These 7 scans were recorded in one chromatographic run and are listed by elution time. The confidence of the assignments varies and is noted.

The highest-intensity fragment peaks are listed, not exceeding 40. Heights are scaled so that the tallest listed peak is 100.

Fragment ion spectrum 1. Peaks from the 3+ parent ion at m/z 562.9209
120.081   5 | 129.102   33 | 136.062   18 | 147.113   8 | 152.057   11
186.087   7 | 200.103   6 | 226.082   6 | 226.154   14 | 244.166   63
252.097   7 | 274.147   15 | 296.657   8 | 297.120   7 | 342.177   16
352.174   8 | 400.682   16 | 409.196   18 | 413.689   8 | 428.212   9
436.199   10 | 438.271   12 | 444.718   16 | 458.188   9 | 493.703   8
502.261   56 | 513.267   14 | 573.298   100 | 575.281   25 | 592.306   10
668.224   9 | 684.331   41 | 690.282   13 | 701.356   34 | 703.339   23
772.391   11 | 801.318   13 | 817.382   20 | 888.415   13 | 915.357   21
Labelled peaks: 120.081: immonium F, 129.102: y1-H2O, 147.113: y1, 186.087: int NA, 200.103: int AQ, 226.154: y2-H2O, 244.166: y2, 342.177: y7-H2O(2+), 352.174: b6-H3PO4(2+), 409.196: b7-H3PO4(2+), 428.212: b4-H3PO4, 444.718: b8-H3PO4(2+), 458.188: b7(2+), 493.703: b8(2+), 502.261: y5, 573.298: y6, 575.281: b5-H3PO4, 684.331: y7-NH3, 701.356: y7, 703.339: b6-H3PO4, 772.391: y8, 801.318: b6, 817.382: b7-H3PO4, 888.415: b8-H3PO4, 915.357: b7
Call: KTES[+79.9663]FQNAQAGSNPK
Certainty: low
Other possibilities: KT[+79.9663]ESFQNAQAGSNPK - low
The site of the modification is ambiguous.
Species: Homo sapiens

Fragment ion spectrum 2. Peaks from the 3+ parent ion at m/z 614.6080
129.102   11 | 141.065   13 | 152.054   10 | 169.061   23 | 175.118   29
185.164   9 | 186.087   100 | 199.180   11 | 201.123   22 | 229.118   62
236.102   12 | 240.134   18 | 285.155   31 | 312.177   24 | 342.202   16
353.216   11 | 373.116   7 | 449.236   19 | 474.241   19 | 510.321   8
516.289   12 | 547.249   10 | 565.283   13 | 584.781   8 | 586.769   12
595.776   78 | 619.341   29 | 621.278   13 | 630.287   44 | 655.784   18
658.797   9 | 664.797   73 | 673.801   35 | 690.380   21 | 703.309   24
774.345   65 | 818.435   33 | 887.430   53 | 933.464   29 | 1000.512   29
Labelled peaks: 169.061: b2-NH3, 175.118: y1, 186.087: b2, 201.123: int LS, 285.155: b3, 312.177: y2, 373.116: int PC[+57.0215]D, 449.236: y3, 547.249: y9(2+), 586.769: y10-H2O(2+), 595.776: y10(2+), 619.341: y5, 630.287: y11-H3PO4(2+), 673.801: y12-H3PO4(2+), 690.380: y6, 818.435: y7, 933.464: y8
Call: ANVLSS[+79.9663]PC[+57.0215]DQAGLHHR
Certainty: high
Elemental formula: C72H117N26O27PS
Calculated monoisotopic mass: 1840.8040 Da
Species: Homo sapiens
Order taken from the database: A1-N2, L4-S6, G12-L13
Probably mixed in: VEIIANDQGNR (2+, m/z 614.82): 229.118: b2, 342.202: b3, 474.241: y4, 703.309: y6, 774.345: y7, 887.430: y8, 1000.512: y9

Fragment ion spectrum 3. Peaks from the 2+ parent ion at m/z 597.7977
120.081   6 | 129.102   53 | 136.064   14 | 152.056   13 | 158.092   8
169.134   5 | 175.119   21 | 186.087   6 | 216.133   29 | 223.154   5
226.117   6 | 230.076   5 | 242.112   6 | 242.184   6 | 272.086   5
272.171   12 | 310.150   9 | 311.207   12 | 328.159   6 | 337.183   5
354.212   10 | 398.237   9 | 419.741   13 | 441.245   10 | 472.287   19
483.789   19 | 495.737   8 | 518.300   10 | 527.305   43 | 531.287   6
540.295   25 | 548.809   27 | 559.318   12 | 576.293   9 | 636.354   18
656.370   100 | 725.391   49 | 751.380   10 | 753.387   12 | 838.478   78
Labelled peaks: 158.092: y1-NH3, 175.119: y1, 216.133: b2, 272.171: y2, 311.207: b3-H2O, 441.245: y8-H3PO4(2+), 548.809: precursor-H3PO4(2+)
Call: KSIKPS[+79.9663]DSPR
Certainty: low
Other possibilities: KSIKPSDS[+79.9663]PR - low
The site of the modification is ambiguous.
Species: Homo sapiens

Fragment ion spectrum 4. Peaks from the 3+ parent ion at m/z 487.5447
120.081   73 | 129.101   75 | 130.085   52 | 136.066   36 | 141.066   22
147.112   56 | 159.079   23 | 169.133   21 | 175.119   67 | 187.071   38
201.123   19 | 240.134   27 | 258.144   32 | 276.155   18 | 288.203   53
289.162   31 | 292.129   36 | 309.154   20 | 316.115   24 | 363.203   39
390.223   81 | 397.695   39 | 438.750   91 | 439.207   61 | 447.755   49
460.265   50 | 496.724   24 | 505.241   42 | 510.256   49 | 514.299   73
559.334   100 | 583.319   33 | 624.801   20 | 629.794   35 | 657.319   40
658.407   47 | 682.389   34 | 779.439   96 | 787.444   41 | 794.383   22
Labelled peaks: 120.081: immonium F, 129.101: y1-H2O, 130.085: y1-NH3, 147.112: y1, 258.144: y2-H2O, 276.155: y2, 397.695: y6(2+), 496.724: y8-NH3(2+), 505.241: y8(2+), 510.256: y4, 624.801: y11-H3PO4(2+), 657.319: y5, 794.383: y6
Call: NGS[+79.9663]LTNHFSFEK
Certainty: very high
Elemental formula: C61H90N17O23P
Calculated monoisotopic mass: 1459.6133 Da
Species: Homo sapiens
Order taken from the database: N1-L4, T5-N6, S9-F10

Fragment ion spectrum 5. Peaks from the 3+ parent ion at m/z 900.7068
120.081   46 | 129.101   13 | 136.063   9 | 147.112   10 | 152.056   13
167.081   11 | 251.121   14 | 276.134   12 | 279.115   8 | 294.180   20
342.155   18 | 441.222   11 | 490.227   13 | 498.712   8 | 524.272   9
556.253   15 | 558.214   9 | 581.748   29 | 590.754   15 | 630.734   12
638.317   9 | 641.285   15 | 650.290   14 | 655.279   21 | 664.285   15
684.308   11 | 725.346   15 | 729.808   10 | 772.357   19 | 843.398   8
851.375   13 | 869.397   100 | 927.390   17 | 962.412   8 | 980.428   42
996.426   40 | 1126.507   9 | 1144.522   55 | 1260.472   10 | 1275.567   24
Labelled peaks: 120.081: immonium F, 129.101: y1-H2O, 147.112: y1, 251.121: int FM-CO, 276.134: int FQ, 279.115: int FM, 294.180: y2, 342.155: b3, 441.222: b4, 490.227: y9-H2O(2+), 498.712: b9-H3PO4(2+), 524.272: y4, 556.253: b5, 590.754: b11-H3PO4(2+), 630.734: b11-H2O(2+), 638.317: y5, 664.285: b12-H3PO4(2+), 684.308: b6, 725.346: y6, 729.808: b13-H3PO4(2+), 851.375: y8-H2O, 869.397: y8, 927.390: b8, 980.428: y9-NH3, 996.426: b9-H3PO4, 1126.507: y10-H2O, 1144.522: y10, 1260.472: b11-H2O, 1275.567: y11
Call: FGHVDQENS[+79.9663]PSFMFQGSSNTEFK
Certainty: very high
Elemental formula: C115H163N30O42PS
Calculated monoisotopic mass: 2699.0999 Da
Species: Homo sapiens
Order taken from the database: F1-H3, E7-N8, S9-F12, F14-Q15, G16-S17, T20-E21

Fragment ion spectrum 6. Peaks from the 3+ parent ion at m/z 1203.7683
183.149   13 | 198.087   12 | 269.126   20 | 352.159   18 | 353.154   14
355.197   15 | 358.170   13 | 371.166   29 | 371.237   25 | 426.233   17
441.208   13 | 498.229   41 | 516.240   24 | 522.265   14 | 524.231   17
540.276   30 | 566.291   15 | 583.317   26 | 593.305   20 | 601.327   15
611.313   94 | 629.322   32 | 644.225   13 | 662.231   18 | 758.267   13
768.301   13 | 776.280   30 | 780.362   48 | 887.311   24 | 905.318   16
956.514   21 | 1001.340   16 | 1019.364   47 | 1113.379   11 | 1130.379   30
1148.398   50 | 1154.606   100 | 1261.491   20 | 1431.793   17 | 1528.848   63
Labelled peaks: 198.087: b3-H2O, 269.126: b4-H2O, 353.154: y3-H2O, 358.170: b5, 371.166: y3, 441.208: b6-H2O, 498.229: b7-H2O, 516.240: b7, 601.327: a8, 611.313: b8-H2O, 629.322: b8, 644.225: y5-H2O, 662.231: y5, 758.267: y6-H2O, 776.280: y6, 887.311: y7-H2O, 905.318: y7, 1019.364: y8, 1148.398: y9, 1261.491: y10
Call: GASAATGIPLES[+79.9663]DEDS[+79.9663]NDNDNDIENENC[+57.0215]MHTN
Certainty: high
Elemental formula: C133H207N41O69P2S2
Calculated monoisotopic mass: 3608.2866 Da
Species: Homo sapiens
Order taken from the database: G1-A5, T6-G7, P9-D22, C28-M29, H30-N32

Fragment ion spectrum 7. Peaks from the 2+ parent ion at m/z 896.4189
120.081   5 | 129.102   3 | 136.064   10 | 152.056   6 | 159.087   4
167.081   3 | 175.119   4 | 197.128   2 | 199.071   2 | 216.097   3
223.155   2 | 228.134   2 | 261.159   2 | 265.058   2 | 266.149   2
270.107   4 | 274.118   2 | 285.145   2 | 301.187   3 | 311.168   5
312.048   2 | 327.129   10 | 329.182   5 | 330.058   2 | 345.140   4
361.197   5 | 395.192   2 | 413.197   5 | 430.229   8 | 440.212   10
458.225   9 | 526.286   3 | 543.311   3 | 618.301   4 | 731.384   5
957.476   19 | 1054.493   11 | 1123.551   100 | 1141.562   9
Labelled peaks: 175.119: y1, 199.071: b2-H2O, 216.097: int SAG, 265.058: int PS[+79.9663], 270.107: b3-H2O, 327.129: b4-H2O, 329.182: int SAGL, 345.140: b4, 361.197: y2, 430.229: a5, 440.212: b5-H2O, 458.225: b5, 618.301: y4, 731.384: y5, 957.476: y7, 1123.551: y9-H3PO4
Call: ESAGLIPS[+79.9663]PELQEWR
Certainty: very high
Elemental formula: C76H119N20O28P
Calculated monoisotopic mass: 1790.8240 Da
Species: Homo sapiens
Order taken from the database: E1-G4, I6-S8, P9-E10, Q12-E13

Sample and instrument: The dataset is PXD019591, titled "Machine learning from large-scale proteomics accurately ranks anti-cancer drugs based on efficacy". Material from Homo sapiens was analysed. Digestion of the proteins employed trypsin. MS used: Q Exactive Plus.